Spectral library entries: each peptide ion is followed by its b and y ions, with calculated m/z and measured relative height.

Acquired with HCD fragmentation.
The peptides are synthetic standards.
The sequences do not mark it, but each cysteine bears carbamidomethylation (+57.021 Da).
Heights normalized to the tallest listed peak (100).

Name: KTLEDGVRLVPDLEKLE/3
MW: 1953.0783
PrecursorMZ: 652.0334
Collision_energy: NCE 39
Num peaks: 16
148.060 100 y1
230.150 20 b2
261.145 87 y2
343.234 7 b3
389.239 47 y3
450.251 13 b8²⁺
506.793 7 b9²⁺
518.282 7 y4
556.327 27 b10²⁺
587.304 13 b5
662.367 73 b12²⁺
718.909 13 b13²⁺
783.430 13 b14²⁺
843.446 7 y7
1111.647 20 b10
1323.727 20 b12

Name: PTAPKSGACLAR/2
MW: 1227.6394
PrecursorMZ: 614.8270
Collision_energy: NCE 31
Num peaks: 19
175.119 9 y1
199.108 28 b2
246.156 2 y2
270.145 19 b3
367.198 1 b4
431.732 10 y8²⁺
480.258 67 y9²⁺
495.293 2 b5
515.777 45 y10²⁺
519.271 3 y4
566.301 24 y11²⁺
590.308 3 y5
647.329 16 y6
734.361 49 y7
862.456 14 y8
959.509 100 y9
1030.546 15 y10
1054.535 2 b11
1131.594 9 y11

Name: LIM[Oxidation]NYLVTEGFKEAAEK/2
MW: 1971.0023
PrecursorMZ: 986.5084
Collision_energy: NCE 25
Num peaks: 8
374.211 25 b3
651.317 50 b5
822.436 25 y7
873.424 75 y15²⁺
879.457 50 y8
1109.547 100 y10
1208.616 75 y11
1321.700 50 y12

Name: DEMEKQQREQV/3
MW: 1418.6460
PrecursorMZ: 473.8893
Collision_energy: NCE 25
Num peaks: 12
118.086 4 y1
245.077 29 b2
376.117 2 b3
458.254 6 y7²⁺
522.775 19 y8²⁺
531.289 2 y4
587.761 2 b9²⁺
588.296 100 y9²⁺
651.791 11 b10²⁺
652.817 4 y10²⁺
659.347 2 y5
787.406 2 y6

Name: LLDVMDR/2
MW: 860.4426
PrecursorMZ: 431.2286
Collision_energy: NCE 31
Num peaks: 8
175.119 37 y1
227.175 11 b2
290.146 3 y2
342.202 6 b3
421.186 11 y3
520.255 35 y4
635.282 100 y5
748.366 28 y6

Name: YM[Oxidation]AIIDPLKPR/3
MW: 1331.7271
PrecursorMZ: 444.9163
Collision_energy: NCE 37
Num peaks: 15
175.119 12 y1
272.172 27 y2
305.705 38 y5²⁺
311.106 12 b2
363.219 5 y6²⁺
382.143 14 b3
400.267 30 y3
419.761 2 y7²⁺
476.303 1 y8²⁺
495.227 4 b4
513.351 29 y4
610.404 100 y5
725.430 13 y6
838.515 11 y7
951.599 3 y8

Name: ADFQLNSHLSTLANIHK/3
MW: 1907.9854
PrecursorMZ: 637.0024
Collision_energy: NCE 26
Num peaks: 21
147.113 1 y1
187.071 15 b2
284.172 6 y2
334.140 9 b3
348.214 3 y6²⁺
397.256 2 y3
462.198 9 b4
511.299 3 y4
557.270 2 b10²⁺
567.325 5 y10²⁺
582.336 11 y5
610.841 9 y11²⁺
667.862 43 y12²⁺
695.420 6 y6
724.404 100 y13²⁺
788.434 48 y14²⁺
796.468 8 y7
861.968 55 y15²⁺
883.500 14 y8
919.481 18 y16²⁺
996.584 6 y9

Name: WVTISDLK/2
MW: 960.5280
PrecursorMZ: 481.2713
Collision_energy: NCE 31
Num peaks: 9
147.113 15 y1
260.197 49 y2
286.155 13 b2
375.224 8 y3
387.203 3 b3
462.256 26 y4
575.340 16 y5
676.388 100 y6
775.456 32 y7

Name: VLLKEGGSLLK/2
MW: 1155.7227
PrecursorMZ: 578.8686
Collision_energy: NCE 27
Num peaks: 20
147.113 42 y1
213.160 80 b2
260.197 18 y2
326.244 17 b3
373.281 3 y3
416.250 28 y8²⁺
449.274 3 b9²⁺
454.339 6 b4
472.792 100 y9²⁺
517.334 3 y5
529.334 67 y10²⁺
574.356 39 y6
583.381 13 b5
703.398 92 y7
784.456 9 b8
831.493 88 y8
897.540 32 b9
944.578 98 y9
1010.624 29 b10
1057.662 6 y10

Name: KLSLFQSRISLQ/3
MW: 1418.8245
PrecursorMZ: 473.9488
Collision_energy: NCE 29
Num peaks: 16
147.076 100 y1
242.186 6 b2
260.160 9 y2
295.189 1 b5²⁺
329.218 3 b3
347.193 1 y3
442.302 19 b4
480.785 16 b8²⁺
537.327 12 b9²⁺
580.843 80 b10²⁺
589.371 8 b5
616.378 2 y5
637.385 48 b11²⁺
703.410 11 y6
831.468 3 y7
1160.679 1 b10

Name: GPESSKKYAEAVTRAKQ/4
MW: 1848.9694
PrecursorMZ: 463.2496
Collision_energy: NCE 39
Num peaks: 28
147.076 70 y1
155.081 85 b2
275.171 8 y2
284.124 9 b3
302.182 2 y5²⁺
346.208 6 y3
351.716 9 y6²⁺
387.235 16 y7²⁺
439.224 6 b8²⁺
451.756 7 y8²⁺
464.937 3 y12³⁺
474.743 6 b9²⁺
487.275 13 y9²⁺
493.947 3 y13³⁺
502.310 13 y4
522.958 4 y14³⁺
565.972 3 y15³⁺
568.807 8 y10²⁺
603.357 100 y5
632.854 9 y11²⁺
696.902 3 y12²⁺
702.426 66 y6
714.378 3 b7
773.463 71 y7
902.505 34 y8
973.543 30 y9
1136.606 15 y10
1264.701 2 y11

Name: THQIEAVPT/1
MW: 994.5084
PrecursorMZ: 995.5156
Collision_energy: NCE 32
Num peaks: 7
217.118 3 y2
239.114 53 b2
367.172 80 b3
480.257 32 b4
609.299 36 b5
680.336 100 b6
779.405 68 b7

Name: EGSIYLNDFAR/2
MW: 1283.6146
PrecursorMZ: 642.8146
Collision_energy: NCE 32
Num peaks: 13
175.119 9 y1
187.071 5 b2
246.156 4 y2
274.103 20 b3
387.187 3 b4
393.224 16 y3
449.725 2 y7²⁺
508.251 10 y4
622.294 46 y5
735.378 68 y6
898.442 100 y7
1011.526 11 y8
1098.558 5 y9